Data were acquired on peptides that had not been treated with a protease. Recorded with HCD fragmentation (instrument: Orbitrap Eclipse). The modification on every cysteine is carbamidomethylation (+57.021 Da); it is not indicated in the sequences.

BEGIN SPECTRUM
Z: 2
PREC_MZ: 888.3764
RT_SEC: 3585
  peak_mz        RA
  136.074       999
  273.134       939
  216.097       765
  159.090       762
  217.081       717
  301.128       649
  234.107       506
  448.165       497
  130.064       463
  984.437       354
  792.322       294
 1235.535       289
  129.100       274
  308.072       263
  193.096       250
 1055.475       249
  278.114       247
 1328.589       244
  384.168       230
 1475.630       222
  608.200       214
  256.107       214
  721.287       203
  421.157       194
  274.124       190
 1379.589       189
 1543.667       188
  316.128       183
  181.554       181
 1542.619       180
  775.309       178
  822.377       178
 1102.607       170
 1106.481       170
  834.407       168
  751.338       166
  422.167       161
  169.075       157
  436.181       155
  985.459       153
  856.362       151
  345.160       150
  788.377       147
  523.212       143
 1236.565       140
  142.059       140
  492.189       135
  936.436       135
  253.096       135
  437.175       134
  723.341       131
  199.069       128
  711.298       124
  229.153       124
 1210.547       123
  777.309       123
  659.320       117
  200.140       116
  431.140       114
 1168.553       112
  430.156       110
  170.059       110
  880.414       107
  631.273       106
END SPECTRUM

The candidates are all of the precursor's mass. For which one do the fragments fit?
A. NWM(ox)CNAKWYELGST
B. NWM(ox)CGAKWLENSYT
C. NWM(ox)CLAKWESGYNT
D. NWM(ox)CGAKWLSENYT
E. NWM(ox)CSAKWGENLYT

Candidate C. The number of matched b and y ions is 6 for A, 6 for B, 15 for C, 7 for D and 6 for E.

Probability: 99%
Identified fragments: 136.074 = imm Y; 159.090 = imm W; 200.140 = internal-AK; 216.097 = y2-H2O; 217.081 = y2-NH3; 234.107 = y2; 273.134 = a2; 274.124 = internal-CL; 278.114 = internal-YN; 301.128 = b2; 308.072 = internal-M(ox)C; 316.128 = internal-WE; 345.160 = internal-CLA; 384.168 = b3-CH4SO; 421.157 = internal-M(ox)CL; 422.167 = internal-SGYN; 430.156 = b3-H2O; 431.140 = b3-NH3; 436.181 = y4-H2O; 437.175 = y4-NH3; 448.165 = b3; 523.212 = y5-H2O; 608.200 = b4; 721.287 = b5; 792.322 = b6; 856.362 = y7; 984.437 = y8; 1055.475 = y9; 1106.481 = b8; 1168.553 = y10; 1235.535 = b9; 1328.589 = y11; 1379.589 = b11; 1475.630 = y12